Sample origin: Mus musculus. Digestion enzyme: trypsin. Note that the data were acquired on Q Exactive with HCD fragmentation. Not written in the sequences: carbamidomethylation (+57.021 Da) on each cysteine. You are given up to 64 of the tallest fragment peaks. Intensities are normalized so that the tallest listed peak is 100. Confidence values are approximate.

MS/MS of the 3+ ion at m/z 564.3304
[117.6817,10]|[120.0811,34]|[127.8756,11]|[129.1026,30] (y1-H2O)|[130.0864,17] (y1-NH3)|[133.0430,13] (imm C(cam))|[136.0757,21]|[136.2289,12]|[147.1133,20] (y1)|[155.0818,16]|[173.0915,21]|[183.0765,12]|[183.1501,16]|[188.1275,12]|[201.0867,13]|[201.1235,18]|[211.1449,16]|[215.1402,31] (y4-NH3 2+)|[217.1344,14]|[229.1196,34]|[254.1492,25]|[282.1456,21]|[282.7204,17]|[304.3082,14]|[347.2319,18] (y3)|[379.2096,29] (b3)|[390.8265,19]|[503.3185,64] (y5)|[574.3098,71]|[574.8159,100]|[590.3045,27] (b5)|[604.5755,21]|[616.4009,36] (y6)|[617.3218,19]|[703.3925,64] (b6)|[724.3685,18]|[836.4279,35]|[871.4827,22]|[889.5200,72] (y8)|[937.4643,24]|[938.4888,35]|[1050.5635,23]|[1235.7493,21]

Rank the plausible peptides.
* LQHPNIVCLLGVVTK (99%)

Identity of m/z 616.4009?
Ion y6 is the peak at m/z 616.4009: the last 6 residues (LGVVTK), charge 1+.

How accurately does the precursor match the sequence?
Compared with the calculated m/z (564.3273), the error amounts to +5.5 ppm.

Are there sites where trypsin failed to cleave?
Count: 0.